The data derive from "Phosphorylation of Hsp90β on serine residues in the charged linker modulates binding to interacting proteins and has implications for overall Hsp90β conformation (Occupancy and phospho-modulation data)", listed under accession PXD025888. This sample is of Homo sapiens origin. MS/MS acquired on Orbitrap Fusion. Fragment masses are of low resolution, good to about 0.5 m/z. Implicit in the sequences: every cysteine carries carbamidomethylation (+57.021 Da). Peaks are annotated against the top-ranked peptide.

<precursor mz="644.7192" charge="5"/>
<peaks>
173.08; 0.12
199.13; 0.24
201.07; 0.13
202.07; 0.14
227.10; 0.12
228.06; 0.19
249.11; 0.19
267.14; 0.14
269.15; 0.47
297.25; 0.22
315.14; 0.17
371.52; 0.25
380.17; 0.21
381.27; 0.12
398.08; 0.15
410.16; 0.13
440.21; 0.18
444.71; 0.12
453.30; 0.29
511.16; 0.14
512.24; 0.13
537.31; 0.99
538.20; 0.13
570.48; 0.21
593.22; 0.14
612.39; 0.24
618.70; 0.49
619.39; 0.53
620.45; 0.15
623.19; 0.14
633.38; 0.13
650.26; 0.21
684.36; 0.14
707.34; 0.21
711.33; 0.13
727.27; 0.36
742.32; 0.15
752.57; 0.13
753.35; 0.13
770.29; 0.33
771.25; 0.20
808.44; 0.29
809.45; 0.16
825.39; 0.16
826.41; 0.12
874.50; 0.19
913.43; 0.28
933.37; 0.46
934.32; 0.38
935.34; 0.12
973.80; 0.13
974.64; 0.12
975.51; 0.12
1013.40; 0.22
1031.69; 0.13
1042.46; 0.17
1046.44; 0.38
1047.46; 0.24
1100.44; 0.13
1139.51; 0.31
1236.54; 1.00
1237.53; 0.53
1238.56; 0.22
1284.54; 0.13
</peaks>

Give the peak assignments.
  612.39 y4
  727.27 y5 +D
  826.41 y6 +V
  913.43 y7 +S
  1042.46 y8 +E
  1139.51 y9 +P
  570.48 y9^2
  1236.54 y10 +P
  684.36 y11^2 +M
  623.19 b6
  770.29 b7 +F
  933.37 b8 +Y
  1046.44 b9 +L
  410.16 a4
  742.32 a7
  618.70 y10^2 or b16^3
  808.44 y6-H2O or y13-H2O^2
  973.80 y24^3 or y16^2
  771.25 b7+i
  1047.46 b9+i
  1237.53 y10+i

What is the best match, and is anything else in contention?
ANDHQGFYLLNSIIEHMPPESVDQYR(+10.01)K(+8.01) [99%]

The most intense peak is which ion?
That peak, m/z 1236.54, is y10: the last 10 residues (PPESVDQYRK), charge 1+.

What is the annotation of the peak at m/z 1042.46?
At m/z 1042.46: y8, corresponding to the last 8 residues (ESVDQYRK), charge 1+.

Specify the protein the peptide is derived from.
Exportin-2 (CSE1L, P55060), residues 742 to 768.

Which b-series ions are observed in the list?
b6, b7, b8 and b9.